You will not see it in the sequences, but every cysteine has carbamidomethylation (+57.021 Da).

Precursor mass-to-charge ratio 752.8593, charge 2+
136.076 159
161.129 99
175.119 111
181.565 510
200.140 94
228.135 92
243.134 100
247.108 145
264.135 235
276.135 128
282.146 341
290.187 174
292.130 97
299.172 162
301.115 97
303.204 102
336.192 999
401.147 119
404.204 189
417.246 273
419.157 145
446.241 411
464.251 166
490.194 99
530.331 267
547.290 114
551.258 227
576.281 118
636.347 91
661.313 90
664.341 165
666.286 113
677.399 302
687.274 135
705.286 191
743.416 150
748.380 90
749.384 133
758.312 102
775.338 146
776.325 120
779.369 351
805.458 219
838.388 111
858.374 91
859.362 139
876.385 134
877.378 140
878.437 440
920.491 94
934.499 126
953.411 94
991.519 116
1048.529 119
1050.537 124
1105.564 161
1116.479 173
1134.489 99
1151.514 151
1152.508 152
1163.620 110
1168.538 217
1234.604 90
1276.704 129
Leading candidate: QYSGANTATFQK[+42.0106]F (0.80)
Neutral mass: 1503.704 Da
Annotated peaks:
136.076,immonium Y
264.135,a2
292.130,b2
336.192,y2
419.157,b4-NH3
446.241,y3-H2O
464.251,y3
490.194,b5-NH3
547.290,TFQK[+42.0106] internal
661.313,b12-H2O++
705.286,b7-NH3
775.338,b8-H2O
776.325,b8-NH3
876.385,b9-H2O
877.378,b9-NH3
1151.514,b11-H2O
1152.508,b11-NH3

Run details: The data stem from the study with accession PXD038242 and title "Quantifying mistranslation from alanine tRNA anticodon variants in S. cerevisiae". The sample originates from Saccharomyces cerevisiae. Sample conditions: material: cells; medium: medium lacking leucine and uracil. Proteins were proteolysed with trypsin. MS2 spectra: HCD, acquired on Orbitrap Eclipse.